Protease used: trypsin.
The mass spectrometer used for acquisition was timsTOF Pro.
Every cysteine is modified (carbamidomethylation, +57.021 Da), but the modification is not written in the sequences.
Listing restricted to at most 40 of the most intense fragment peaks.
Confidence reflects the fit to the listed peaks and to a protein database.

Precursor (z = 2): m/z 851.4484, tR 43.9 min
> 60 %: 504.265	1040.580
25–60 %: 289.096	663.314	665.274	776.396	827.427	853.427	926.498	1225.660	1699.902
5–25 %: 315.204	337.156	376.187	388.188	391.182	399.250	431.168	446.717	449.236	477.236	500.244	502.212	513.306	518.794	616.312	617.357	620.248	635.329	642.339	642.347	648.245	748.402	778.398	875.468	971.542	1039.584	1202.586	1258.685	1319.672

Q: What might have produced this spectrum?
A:
1) EIYAWIVGQEPTPAK, 99%

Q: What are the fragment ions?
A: {"315.20": "y3", "513.31": "y5", "642.35": "y6", "827.43": "y8", "926.50": "y9", "1039.58": "y10", "1225.66": "y11", "477.24": "b4", "663.31": "b5", "776.40": "b6", "875.47": "b7", "388.19": "b3-H2O", "748.40": "a6"}

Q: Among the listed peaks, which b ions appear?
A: b4, b5, b6 and b7.

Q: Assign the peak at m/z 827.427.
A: The ion at m/z 827.427 is y8, corresponding to the last 8 residues (GQEPTPAK), charge 1+.

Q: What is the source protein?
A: FAD assembly factor SdhE (CCNA_01921, A0A0H3CAN3), residues 57 to 71.

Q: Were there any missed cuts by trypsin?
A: Missed sites: 0.